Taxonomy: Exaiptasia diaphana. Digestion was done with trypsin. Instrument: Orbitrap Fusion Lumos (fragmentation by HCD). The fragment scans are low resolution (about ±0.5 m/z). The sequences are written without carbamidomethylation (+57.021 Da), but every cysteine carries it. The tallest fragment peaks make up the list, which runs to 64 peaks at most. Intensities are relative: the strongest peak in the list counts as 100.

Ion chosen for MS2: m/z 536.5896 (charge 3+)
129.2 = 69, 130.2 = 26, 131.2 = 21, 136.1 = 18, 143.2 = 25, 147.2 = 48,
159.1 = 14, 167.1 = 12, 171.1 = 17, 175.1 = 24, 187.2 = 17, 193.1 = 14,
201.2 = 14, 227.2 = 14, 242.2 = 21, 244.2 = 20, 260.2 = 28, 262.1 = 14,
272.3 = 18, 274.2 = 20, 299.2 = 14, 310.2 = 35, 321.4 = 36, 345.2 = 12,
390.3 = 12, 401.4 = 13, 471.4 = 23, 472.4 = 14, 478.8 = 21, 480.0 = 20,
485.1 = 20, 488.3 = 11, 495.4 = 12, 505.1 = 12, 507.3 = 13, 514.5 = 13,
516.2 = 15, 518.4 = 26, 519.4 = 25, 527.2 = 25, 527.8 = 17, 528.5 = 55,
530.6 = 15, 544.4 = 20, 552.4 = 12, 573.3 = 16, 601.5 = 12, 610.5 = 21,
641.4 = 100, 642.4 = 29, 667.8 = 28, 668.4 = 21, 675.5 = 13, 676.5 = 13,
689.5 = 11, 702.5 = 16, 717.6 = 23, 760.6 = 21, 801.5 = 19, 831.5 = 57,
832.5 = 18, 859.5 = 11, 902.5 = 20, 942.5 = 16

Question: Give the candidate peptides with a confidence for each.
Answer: SSVDEKDSAHYELK - 0.99

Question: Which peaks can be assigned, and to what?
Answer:
  129.2 y1-H2O
  528.5 b10++
  147.2 y1
  260.2 y2
  667.8 y11++
  518.4 b5
  175.1 b2
  717.6 y12++
  760.6 y6
  610.5 b11++ or y10++
  242.2 y2-H2O
  274.2 b3
  136.1 Imm-Y
  552.4 y4
  601.5 b11-H2O++ or y10-H2O++
  689.5 y5

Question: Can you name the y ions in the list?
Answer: y1, y2, y4, y5, y6, y11 and y12.

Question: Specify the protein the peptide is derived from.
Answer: Uncharacterized protein (A0A913XCH2), residues 638 to 651; it is shared, with other genes numbering 1.

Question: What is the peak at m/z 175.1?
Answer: m/z 175.1 is assigned as b2, that is, the first 2 residues (SS), charge 1+.

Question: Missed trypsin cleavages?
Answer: Cleavage did not occur after K6; the total is 1.